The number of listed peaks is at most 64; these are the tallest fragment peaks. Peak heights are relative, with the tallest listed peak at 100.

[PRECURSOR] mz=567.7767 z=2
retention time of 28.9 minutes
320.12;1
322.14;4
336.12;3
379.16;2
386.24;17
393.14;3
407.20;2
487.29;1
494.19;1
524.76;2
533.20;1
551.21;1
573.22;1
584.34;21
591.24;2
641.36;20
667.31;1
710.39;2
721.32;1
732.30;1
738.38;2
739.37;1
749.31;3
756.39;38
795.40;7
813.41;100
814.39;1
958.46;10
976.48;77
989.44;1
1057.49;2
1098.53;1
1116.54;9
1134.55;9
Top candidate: SAYGDGPTPAAK (0.99)
Modifications: none
Molecular formula: C49H75N13O18
Calculated mass: 1133.5353 Da
Explained intensity: 93%
Bond coverage: 7 of 11
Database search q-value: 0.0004
Specificity: one end was not made by the enzyme
Residues whose order the peaks leave open: S1-A2, P9-K12
Peak identities: y9 = 813.41, y10 = 976.48, y8 = 756.39, y6 = 584.34, y7 = 641.36, y4 = 386.24, y10-H2O = 958.46, parent = 1134.55, y9-H2O = 795.40, b3 = 322.14, b8 = 749.31, internal-YGD = 336.12, internal-YGDG = 393.14, b4 = 379.16, y9^2 = 407.20, y8-H2O = 738.38, b5 = 494.19, b6 = 551.21, y8-NH3 = 739.37, b6-H2O = 533.20, a8 = 721.32, y5 = 487.29

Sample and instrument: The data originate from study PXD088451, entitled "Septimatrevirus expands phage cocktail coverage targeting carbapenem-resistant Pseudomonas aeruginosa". The digesting enzyme was trypsin. Measured on timsTOF HT.